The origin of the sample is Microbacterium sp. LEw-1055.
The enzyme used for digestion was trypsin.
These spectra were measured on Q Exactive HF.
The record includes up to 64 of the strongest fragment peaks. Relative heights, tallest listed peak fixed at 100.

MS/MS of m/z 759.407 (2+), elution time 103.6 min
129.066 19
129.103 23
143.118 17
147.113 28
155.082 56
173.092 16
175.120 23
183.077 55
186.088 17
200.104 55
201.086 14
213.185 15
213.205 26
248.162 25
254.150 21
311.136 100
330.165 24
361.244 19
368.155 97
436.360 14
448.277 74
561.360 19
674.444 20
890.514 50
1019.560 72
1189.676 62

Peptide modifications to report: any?
No modification to report.

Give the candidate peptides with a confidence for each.
EAQGLESELLSLTK
ID confidence: high, 99%
Also possible: none in contention

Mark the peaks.
- 311.136: b3-H2O
- 368.155: b4-H2O
- 448.277: y4
- 1019.560: y9
- 1189.676: y11
- 200.104: int(AQ)
- 183.077: b2-H2O
- 890.514: y8
- 147.113: y1
- 248.162: y2
- 330.165: int(LES)
- 129.103: y1-H2O
- 674.444: y6
- 561.360: y5
- 361.244: y3
- 186.088: int(QG)
- 173.092: a2
- 201.086: b2

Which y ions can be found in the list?
y1, y2, y3, y4, y5, y6, y8, y9 and y11.